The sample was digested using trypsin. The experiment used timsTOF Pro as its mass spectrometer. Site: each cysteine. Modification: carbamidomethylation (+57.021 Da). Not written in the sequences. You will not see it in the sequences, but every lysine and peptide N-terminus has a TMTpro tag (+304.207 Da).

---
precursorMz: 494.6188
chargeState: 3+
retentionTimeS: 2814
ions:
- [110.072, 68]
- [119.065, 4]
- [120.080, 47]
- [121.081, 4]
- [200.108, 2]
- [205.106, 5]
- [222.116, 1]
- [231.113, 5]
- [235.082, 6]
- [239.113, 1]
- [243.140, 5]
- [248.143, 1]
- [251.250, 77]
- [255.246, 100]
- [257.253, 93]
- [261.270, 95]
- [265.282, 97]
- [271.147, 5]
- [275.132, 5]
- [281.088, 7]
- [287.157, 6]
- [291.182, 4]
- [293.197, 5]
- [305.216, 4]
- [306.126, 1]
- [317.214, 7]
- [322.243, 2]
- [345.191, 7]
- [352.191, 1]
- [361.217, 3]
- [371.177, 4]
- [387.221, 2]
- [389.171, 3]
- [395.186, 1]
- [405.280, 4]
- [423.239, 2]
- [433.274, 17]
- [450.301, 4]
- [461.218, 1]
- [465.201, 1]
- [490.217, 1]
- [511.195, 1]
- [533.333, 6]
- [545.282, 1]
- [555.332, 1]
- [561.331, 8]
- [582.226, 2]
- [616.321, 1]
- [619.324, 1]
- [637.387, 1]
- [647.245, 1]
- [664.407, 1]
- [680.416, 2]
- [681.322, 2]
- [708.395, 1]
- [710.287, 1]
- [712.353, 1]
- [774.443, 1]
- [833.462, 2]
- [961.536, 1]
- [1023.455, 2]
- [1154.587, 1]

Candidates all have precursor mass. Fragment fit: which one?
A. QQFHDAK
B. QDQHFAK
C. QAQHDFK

QQFHDAK (A).

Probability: 90%
Fragment matches:
110.072,imm H
120.080,imm F
305.216,intact tag
405.280,a1
423.239,b4++
433.274,b1
533.333,a2
561.331,b2
637.387,y3
680.416,a3
708.395,b3
774.443,y4